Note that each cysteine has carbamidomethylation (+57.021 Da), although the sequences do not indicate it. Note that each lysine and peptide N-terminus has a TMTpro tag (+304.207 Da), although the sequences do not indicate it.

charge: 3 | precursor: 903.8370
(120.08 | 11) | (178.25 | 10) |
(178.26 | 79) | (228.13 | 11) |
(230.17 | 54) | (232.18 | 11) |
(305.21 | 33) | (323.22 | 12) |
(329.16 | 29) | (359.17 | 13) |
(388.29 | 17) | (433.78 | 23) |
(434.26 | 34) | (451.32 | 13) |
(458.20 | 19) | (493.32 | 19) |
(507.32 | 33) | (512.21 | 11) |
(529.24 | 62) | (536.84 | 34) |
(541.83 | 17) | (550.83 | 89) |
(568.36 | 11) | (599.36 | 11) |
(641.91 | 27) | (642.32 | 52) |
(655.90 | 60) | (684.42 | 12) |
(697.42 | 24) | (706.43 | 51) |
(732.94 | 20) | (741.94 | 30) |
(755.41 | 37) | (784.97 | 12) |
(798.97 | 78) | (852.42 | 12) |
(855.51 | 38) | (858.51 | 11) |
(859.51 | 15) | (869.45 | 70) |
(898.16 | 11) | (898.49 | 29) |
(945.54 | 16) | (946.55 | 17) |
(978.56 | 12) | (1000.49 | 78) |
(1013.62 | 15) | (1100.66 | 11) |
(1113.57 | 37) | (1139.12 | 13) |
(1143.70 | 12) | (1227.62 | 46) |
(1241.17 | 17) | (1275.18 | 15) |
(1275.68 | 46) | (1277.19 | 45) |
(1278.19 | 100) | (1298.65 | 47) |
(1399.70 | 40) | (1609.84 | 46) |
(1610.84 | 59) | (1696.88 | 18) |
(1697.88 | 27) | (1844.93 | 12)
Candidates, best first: {"EKFSPLTANLMNLLAEN(-17.03)GR": 0.70, "something else": 0.30}
Peak identities:
(120.08 | 11) (Imm-F) | (178.25 | 10) (?) |
(178.26 | 79) (?) | (228.13 | 11) (int NL) |
(230.17 | 54) (?) | (232.18 | 11) (?) |
(305.21 | 33) (cleaved tag) | (323.22 | 12) (?) |
(329.16 | 29) (y3) | (359.17 | 13) (int NLM) |
(388.29 | 17) (?) | (433.78 | 23) (b2^2+) |
(434.26 | 34) (b1) | (451.32 | 13) (?) |
(458.20 | 19) (y4) | (493.32 | 19) (?) |
(507.32 | 33) (b3^2+) | (512.21 | 11) (y5-NH3) |
(529.24 | 62) (y5) | (536.84 | 34) (?) |
(541.83 | 17) (b4-H2O^2+) | (550.83 | 89) (b4^2+) |
(568.36 | 11) (?) | (599.36 | 11) (b5^2+) |
(641.91 | 27) (?) | (642.32 | 52) (y6) |
(655.90 | 60) (b6^2+) | (684.42 | 12) (?) |
(697.42 | 24) (b7-H2O^2+) | (706.43 | 51) (b7^2+) |
(732.94 | 20) (b8-H2O^2+) | (741.94 | 30) (b8^2+) |
(755.41 | 37) (y7) | (784.97 | 12) (?) |
(798.97 | 78) (b9^2+) | (852.42 | 12) (y8-NH3) |
(855.51 | 38) (b10^2+) | (858.51 | 11) (?) |
(859.51 | 15) (?) | (869.45 | 70) (y8) |
(898.16 | 11) (prec-NH3^3+) | (898.49 | 29) (prec-NH3^3+ 13C) |
(945.54 | 16) (?) | (946.55 | 17) (?) |
(978.56 | 12) (?) | (1000.49 | 78) (y9) |
(1013.62 | 15) (?) | (1100.66 | 11) (b4) |
(1113.57 | 37) (y10) | (1139.12 | 13) (?) |
(1143.70 | 12) (?) | (1227.62 | 46) (y11) |
(1241.17 | 17) (?) | (1275.18 | 15) (?) |
(1275.68 | 46) (?) | (1277.19 | 45) (?) |
(1278.19 | 100) (?) | (1298.65 | 47) (y12) |
(1399.70 | 40) (y13) | (1609.84 | 46) (y15) |
(1610.84 | 59) (y15 13C) | (1696.88 | 18) (y16) |
(1697.88 | 27) (y16 13C) | (1844.93 | 12) (?)

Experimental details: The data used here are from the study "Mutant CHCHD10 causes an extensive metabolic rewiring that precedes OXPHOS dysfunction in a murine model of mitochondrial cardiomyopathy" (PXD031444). Sample from Mus musculus. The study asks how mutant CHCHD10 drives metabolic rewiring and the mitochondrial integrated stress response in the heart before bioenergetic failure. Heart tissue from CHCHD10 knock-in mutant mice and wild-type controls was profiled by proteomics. The sample: material: heart. Enzyme: trypsin. Tandem mass spectra were obtained on Orbitrap Fusion Lumos by means of HCD fragmentation.